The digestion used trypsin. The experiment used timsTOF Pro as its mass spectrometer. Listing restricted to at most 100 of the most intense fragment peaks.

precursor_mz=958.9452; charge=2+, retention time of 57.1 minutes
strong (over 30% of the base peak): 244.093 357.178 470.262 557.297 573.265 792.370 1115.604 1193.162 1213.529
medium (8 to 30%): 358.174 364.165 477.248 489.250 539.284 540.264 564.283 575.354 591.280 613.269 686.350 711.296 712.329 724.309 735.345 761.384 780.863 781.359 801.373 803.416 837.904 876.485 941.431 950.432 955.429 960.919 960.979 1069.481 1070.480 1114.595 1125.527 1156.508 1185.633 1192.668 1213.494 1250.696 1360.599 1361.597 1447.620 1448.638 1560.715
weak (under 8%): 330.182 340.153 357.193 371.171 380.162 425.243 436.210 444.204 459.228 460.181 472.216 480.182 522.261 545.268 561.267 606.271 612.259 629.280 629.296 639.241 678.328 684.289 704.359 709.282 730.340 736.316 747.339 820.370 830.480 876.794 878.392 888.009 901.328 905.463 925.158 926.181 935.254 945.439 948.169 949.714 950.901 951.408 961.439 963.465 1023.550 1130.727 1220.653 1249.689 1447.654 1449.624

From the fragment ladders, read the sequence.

Precursor at m/z 958.9452 and 2+, hence neutral mass 1915.876 Da.

Beginning at water plus a proton (19.018), read the y ions from the C-terminus:
y ion 364.165: +345.147 = a gap that this step does not resolve
y ion 477.248: +113.083 = L/I
y ion 564.283: +87.035 = S
y ion 678.328: +114.045 = N
y ion 735.345: +57.017 = G
y ion 792.370: +57.025 = G
y ion 955.429: +163.059 = Y
y ion 1069.481: +114.052 = N
y ion 1156.508: +87.027 = S
y ion 1213.529: +57.021 = G
y ion 1360.599: +147.070 = F
y ion 1447.620: +87.021 = S
y ion 1560.715: +113.095 = L/I
Difference between MH+ and the last y ion: 356.17 = a gap that this step does not resolve

Reading the b ions from the N-terminus, with a proton (1.007) as the start:
b2 244.093: +243.086 = possibly D + Q, or E + N, or G + W (order not shown)
b3 357.178: +113.085 = L/I
b4 470.262: +113.084 = L/I
b5 557.297: +87.035 = S
b6 704.359: +147.062 = F
b7 761.384: +57.025 = G
b ion 1125.527: +364.143 = a gap that this step does not resolve

Putting the steps together: [243.086 Da]LLSFGSNYGGNSL[345.147 Da]. This is not a full sequence. Each L may be isoleucine.

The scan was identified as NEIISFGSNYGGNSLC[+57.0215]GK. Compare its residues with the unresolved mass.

243.086 = NE (calculated 243.086)
345.147 = C[+57.0215]GK (calculated 345.147)
The whole peptide comes to 1915.873 Da, against 1915.876 measured.

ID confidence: 0.99
Peak identities:
y3 364.165
y4 477.248
y5 564.283
y6 678.328
y7 735.345
y8 792.370
y9 955.429
y10 1069.481
y11 1156.508
y12 1213.529
y13 1360.599
y14 1447.620
y14^2 724.309
y15 1560.715
y15^2 780.863
b2 244.093
b3 357.178
b4 470.262
b5 557.297
b6 704.359
b7 761.384
b10 1125.527
b3-NH3 340.153
b5-H2O 539.284
b5-NH3 540.264
b6-H2O 686.350
b9-NH3 945.439
prec-NH3^2 950.432
y15^2+i 781.359
y13+i 1361.597